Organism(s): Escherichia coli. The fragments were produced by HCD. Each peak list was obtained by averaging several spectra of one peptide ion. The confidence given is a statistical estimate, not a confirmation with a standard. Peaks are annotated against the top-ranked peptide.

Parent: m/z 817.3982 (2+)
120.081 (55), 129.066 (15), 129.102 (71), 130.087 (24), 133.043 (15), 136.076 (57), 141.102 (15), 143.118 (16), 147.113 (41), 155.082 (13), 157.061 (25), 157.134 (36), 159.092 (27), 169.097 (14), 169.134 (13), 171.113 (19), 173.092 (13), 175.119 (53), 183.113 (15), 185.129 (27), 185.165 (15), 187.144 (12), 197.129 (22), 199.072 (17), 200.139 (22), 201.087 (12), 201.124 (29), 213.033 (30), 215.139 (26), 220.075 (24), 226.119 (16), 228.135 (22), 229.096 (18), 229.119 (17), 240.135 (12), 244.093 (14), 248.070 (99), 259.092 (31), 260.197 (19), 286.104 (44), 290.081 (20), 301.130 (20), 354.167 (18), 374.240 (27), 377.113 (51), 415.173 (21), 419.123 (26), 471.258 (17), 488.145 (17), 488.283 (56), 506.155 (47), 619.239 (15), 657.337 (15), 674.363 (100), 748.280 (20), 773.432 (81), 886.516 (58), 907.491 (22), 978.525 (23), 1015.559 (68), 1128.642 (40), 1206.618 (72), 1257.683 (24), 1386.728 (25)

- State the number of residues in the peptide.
  13 residues.

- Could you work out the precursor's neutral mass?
  1632.782 Da; that is (m/z − 1.00728) times 2.

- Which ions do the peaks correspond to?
  - y1 +K, 147.113
- y2 +I, 260.197
- y3 +N, 374.240
- y4 +N, 488.283
- y5 +W, 674.363
- y6 +V, 773.432
- y7 +I, 886.516
- y8 +E, 1015.559
- y9 +L, 1128.642
- y10 +E, 1257.683
- y11 +E, 1386.728
- b2 +SC[Carbamidomethyl], 248.070
- b3 +E, 377.113
- b4 +E, 506.155
- b5 +L, 619.239
- b6 +E, 748.280
- y1-18, 129.102
- y1-17, 130.087
- y4-17, 471.258
- y5-17, 657.337
- b4-18, 488.145
- a2, 220.075
- internal-NI-28, 200.139
- internal-NI, 228.135
- internal-NN, 229.096
- internal-EE, 259.092
- internal-C[Carbamidomethyl]E, 290.081
- internal-WN, 301.130
- internal-WNN, 415.173
- internal-C[Carbamidomethyl]EE, 419.123
- Imm-C(cam), 133.043
- Imm-W, 159.092

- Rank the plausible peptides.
  SC[Carbamidomethyl]EELEIVWNNIK
Probability: 99%

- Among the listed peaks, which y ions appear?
  y1, y2, y3, y4, y5, y6, y7, y8, y9, y10 and y11.

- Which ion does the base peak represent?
  The identity of the m/z 674.363 peak is y5: the last 5 residues (WNNIK), charge 1+.